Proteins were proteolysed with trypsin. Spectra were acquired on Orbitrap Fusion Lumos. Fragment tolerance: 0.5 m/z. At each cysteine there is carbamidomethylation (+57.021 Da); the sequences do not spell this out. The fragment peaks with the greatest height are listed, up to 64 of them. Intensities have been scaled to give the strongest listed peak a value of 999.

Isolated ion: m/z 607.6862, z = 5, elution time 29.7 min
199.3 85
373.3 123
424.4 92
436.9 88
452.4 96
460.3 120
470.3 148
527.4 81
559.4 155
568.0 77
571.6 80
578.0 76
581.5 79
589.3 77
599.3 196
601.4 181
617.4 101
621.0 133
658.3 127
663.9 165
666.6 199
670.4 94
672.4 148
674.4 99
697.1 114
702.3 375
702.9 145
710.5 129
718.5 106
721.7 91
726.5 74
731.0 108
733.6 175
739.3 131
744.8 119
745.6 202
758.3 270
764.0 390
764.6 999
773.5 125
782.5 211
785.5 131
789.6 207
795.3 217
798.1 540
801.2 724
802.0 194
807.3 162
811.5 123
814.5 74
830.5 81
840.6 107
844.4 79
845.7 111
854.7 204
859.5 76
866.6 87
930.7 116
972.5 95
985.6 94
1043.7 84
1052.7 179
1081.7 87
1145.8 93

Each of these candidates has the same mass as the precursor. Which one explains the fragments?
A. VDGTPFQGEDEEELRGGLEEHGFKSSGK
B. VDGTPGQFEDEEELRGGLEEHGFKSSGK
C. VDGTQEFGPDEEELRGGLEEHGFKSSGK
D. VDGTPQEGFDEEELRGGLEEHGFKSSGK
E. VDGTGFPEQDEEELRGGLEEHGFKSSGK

A fits best.

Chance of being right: 0.99
Marked peaks:
m/z 710.5: y7
m/z 424.4: y8²⁺
m/z 578.0: y16³⁺
m/z 930.7: y17²⁺
m/z 621.0: y17³⁺
m/z 663.9: y18³⁺
m/z 1052.7: y19²⁺
m/z 702.3: y19³⁺
m/z 1145.8: y21²⁺
m/z 764.0: y21³⁺
m/z 373.3: b4
m/z 470.3: b5
m/z 617.4: b6
m/z 830.5: y8-NH3
m/z 452.4: b5-H2O
m/z 599.3: b6-H2O
m/z 785.5: b8-NH3
m/z 589.3: a6
m/z 801.2: y15²⁺ or y22-H2O³⁺